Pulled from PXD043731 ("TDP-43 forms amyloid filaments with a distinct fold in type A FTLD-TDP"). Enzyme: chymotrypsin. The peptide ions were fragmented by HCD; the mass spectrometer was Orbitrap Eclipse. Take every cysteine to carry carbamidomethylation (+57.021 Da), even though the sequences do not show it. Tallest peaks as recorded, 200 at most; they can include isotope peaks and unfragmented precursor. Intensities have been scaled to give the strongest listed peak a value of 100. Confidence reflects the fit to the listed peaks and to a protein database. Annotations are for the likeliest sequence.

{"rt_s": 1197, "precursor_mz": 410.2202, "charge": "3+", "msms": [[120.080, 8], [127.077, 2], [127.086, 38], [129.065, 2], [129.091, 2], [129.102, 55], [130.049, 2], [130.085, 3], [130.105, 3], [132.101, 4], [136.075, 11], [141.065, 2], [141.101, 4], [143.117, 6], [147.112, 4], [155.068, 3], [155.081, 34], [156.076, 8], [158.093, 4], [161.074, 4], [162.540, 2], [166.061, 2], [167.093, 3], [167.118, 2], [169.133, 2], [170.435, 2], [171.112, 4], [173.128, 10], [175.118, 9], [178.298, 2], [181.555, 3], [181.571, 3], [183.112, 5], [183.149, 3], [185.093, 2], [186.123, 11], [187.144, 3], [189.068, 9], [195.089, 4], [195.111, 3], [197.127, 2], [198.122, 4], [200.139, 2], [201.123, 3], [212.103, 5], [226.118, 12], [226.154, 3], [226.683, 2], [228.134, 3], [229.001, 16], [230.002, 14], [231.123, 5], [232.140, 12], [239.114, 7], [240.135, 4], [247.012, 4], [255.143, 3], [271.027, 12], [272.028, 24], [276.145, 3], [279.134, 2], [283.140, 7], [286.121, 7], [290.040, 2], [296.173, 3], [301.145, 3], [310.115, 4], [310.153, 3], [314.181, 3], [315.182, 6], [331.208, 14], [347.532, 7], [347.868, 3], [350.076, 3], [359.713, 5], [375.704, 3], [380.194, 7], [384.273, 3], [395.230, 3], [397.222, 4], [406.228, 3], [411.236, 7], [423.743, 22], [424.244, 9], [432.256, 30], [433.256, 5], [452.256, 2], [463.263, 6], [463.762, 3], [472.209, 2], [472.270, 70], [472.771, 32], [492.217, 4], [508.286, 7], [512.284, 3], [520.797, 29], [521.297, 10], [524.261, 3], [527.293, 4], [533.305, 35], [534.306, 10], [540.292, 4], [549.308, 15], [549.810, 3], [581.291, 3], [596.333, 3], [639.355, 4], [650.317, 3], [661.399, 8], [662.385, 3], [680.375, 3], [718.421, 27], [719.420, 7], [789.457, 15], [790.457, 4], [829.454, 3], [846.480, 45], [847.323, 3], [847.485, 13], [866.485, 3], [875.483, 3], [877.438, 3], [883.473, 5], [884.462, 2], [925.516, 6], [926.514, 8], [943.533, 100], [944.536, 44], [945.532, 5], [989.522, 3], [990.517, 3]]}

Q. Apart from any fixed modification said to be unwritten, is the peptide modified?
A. No, there is none to report.

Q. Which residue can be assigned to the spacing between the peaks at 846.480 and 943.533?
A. gap=97.053; residue=proline (P); residue mass=97.053

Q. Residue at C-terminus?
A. R, arginine.

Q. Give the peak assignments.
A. 943.53 -> y10, 472.27 -> y10 2+, 846.48 -> y9, 944.54 -> y10 M+1, 127.09 -> internal GP-CO, 533.31 -> y5, 155.08 -> internal GP, 472.77 -> y10 2+ M+1, 432.26 -> y4, 520.80 -> y11 2+, 718.42 -> y7, 423.74 -> y9 2+, 549.31 -> y12 2+, 789.46 -> y8, 331.21 -> y3, 847.49 -> y9 M+1, 226.12 -> internal PGA, 232.14 -> y2, 186.12 -> internal GK, 534.31 -> y5 M+1, 521.30 -> y11 2+ M+1, 173.13 -> internal TV-CO, 175.12 -> y1, 189.07 -> b2, 424.24 -> y9 2+ M+1, 926.51 -> y10-NH3, 661.40 -> y6, 283.14 -> internal PGAG, 719.42 -> y7 M+1, 347.53 -> y11 3+, 508.29 -> internal PPGAGK, 380.19 -> internal PPGAG, 411.24 -> internal PGAGK, 286.12 -> b3, 463.26 -> y10-H2O 2+, 315.18 -> y10 3+, 925.52 -> y10-H2O, 433.26 -> y4 M+1, 945.53 -> y10 M+2, 183.11 -> internal TV-H2O, 359.71 -> y7 2+, 158.09 -> y1-NH3, 790.46 -> y8 M+1, 161.07 -> a2, 395.23 -> y8 2+, 314.18 -> y3-NH3, 549.81 -> y12 2+ M+1, 463.76 -> y10-H2O 2+ M+1, 512.28 -> y11-NH3 2+, 347.87 -> y11 3+ M+1, 829.45 -> y9-NH3, 201.12 -> internal TV, 195.11 -> internal PP, 167.12 -> internal PP-CO, 129.07 -> internal GA

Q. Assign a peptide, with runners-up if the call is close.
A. MGPPGAGKTTVGR (0.99)